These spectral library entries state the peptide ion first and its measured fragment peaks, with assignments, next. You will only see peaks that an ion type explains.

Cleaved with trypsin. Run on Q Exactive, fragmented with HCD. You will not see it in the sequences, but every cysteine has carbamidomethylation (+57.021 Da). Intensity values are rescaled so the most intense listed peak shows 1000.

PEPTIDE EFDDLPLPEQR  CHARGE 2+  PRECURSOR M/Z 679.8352
739.410 | 1000 (y6) / 529.274 | 269 (y4) / 249.124 | 192 (a2) / 303.178 | 138 (y2) / 374.135 | 137 (b3-H2O) / 259.108 | 135 (b2-H2O)
489.160 | 128 (b4-H2O) / 120.081 | 96 (imm F) / 852.496 | 95 (y7) / 1082.546 | 93 (y9) / 512.247 | 81 (y4-NH3) / 201.124 | 80 (int. DL-CO)
175.119 | 73 (y1) / 378.129 | 70 (int. FDD) / 231.062 | 69 (int. DD) / 507.172 | 61 (b4) / 183.150 | 55 (int. LP-CO) / 967.514 | 54 (y8)
642.357 | 46 (y5) / 211.145 | 41 (int. LP) / 277.118 | 36 (b2) / 722.380 | 33 (y6-NH3) / 102.056 | 27 (a1) / 229.120 | 27 (int. DL)
344.147 | 25 (int. DDL) / 286.152 | 20 (y2-NH3) / 227.103 | 19 (int. PE) / 203.067 | 18 (int. DD-CO) / 370.210 | 16 (y6^2+) / 355.163 | 16 (int. PEQ)
263.104 | 15 (int. FD) / 392.148 | 12 (b3)
Confidence: high, 99%

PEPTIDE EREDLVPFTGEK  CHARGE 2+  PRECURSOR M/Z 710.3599
742.373 | 1000 (b6) / 678.346 | 740 (y6) / 147.113 | 397 (y1) / 434.225 | 336 (y4) / 701.355 | 310 (precursor-H2O^2+) / 333.177 | 307 (y3)
129.103 | 298 (y1-H2O) / 530.221 | 268 (b4) / 643.306 | 256 (b5) / 130.086 | 234 (y1-NH3) / 714.379 | 198 (a6) / 986.498 | 198 (b8)
1273.610 | 180 (b11) / 645.838 | 169 (y11^2+) / 1144.568 | 123 (b10) / 958.499 | 119 (a8) / 258.145 | 102 (y2-H2O) / 660.341 | 97 (y6-H2O)
1087.542 | 96 (b9) / 276.155 | 94 (y2) / 724.361 | 91 (b6-H2O) / 245.129 | 87 (int. PF) / 1245.613 | 83 (a11) / 532.239 | 74 (int. PFTGE)
102.056 | 73 (a1) / 890.500 | 70 (y8) / 581.292 | 69 (y5) / 269.125 | 66 (b2-NH3) / 420.218 | 64 (b7^2+) / 1059.543 | 62 (a9)
286.152 | 62 (b2) / 346.178 | 60 (int. PFT) / 328.166 | 58 (int. PFT-H2O) / 217.135 | 56 (int. PF-CO) / 288.120 | 56 (int. TGE) / 159.076 | 56 (int. TG)
416.215 | 52 (y4-H2O) / 1069.523 | 48 (b9-H2O) / 777.413 | 46 (y7) / 725.350 | 41 (b6-NH3) / 403.196 | 38 (int. PFTG) / 415.193 | 38 (b3)
187.072 | 34 (int. GE) / 1134.573 | 31 (y10) / 120.081 | 29 (imm F) / 315.168 | 29 (y3-H2O) / 626.280 | 29 (b5-NH3) / 513.197 | 27 (b4-NH3)
839.428 | 26 (b7) / 625.295 | 25 (b5-H2O) / 1005.523 | 23 (y9) / 1117.553 | 23 (y10-NH3) / 1116.548 | 22 (y10-H2O) / 512.214 | 21 (b4-H2O)
563.776 | 20 (b10-H2O^2+)
Confidence: high, 99%

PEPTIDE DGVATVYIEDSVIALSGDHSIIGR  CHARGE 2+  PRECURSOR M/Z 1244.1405
1945.017 | 1000 (y18) / 682.399 | 915 (y6) / 1125.603 | 910 (y11) / 1668.866 | 850 (y16) / 1238.690 | 760 (y12) / 525.268 | 719 (b6-H2O)
941.483 | 673 (y9) / 1781.935 | 657 (y17) / 426.199 | 653 (b5-H2O) / 1054.568 | 557 (y10) / 272.125 | 540 (b3) / 1539.814 | 517 (y15)
1424.795 | 474 (y14) / 543.276 | 308 (b6) / 688.330 | 285 (b7-H2O) / 232.141 | 279 (y2) / 444.208 | 274 (b5) / 854.454 | 250 (y8)
1337.752 | 234 (y13) / 343.162 | 226 (b4) / 706.341 | 225 (b7) / 2044.059 | 176 (y19) / 345.225 | 161 (y3) / 545.343 | 150 (y5)
1650.849 | 135 (y16-H2O) / 244.129 | 113 (a3) / 175.119 | 107 (y1) / 1927.974 | 105 (y18-NH3) / 819.421 | 104 (b8) / 228.134 | 97 (int. GVA)
458.310 | 95 (y4) / 416.215 | 90 (a5) / 801.421 | 80 (b8-H2O) / 948.471 | 63 (b9)
Confidence: high, 99%